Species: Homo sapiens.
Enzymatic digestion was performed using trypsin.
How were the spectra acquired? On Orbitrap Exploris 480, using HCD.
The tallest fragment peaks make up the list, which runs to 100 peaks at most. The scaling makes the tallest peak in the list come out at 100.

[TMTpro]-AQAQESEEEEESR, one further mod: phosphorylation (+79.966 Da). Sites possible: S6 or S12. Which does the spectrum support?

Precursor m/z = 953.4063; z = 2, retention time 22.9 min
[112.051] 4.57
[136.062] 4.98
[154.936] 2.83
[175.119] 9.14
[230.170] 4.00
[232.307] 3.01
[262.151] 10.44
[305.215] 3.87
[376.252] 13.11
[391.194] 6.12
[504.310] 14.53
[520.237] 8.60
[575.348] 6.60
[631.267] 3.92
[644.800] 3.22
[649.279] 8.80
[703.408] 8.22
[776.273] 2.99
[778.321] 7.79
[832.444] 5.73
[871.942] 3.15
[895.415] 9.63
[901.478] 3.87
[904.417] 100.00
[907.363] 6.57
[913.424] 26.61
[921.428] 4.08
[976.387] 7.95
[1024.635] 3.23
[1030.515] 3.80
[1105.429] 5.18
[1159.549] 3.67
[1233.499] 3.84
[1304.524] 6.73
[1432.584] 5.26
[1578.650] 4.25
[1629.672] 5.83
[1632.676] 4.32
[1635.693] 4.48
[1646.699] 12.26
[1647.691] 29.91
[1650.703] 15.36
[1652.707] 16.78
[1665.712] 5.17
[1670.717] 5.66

Assigned site S6: [TMTpro]-AQAQES[Phospho]EEEEESR. Supporting ion data: y2 at 262.151, y4 at 520.237 and y5 at 649.279. Fit: S6, not S12.

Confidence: 99%
Annotated peaks: {"y1": 175.119, "y2": 262.151, "y3": 391.194, "y4": 520.237, "y5": 649.279, "y6": 778.321, "y7": 907.363, "b1": 376.252, "b2": 504.310, "b3": 575.348, "b4": 703.408, "b5": 832.444, "y5-H2O": 631.267, "y8-H3PO4": 976.387, "y9-H3PO4": 1105.429, "y11-H3PO4": 1304.524, "y12-H3PO4": 1432.584, "b6-H3PO4": 901.478, "b7-H3PO4": 1030.515, "b8-H3PO4": 1159.549, "precursor-H3PO4 2+": 904.417, "tag ion": 305.215}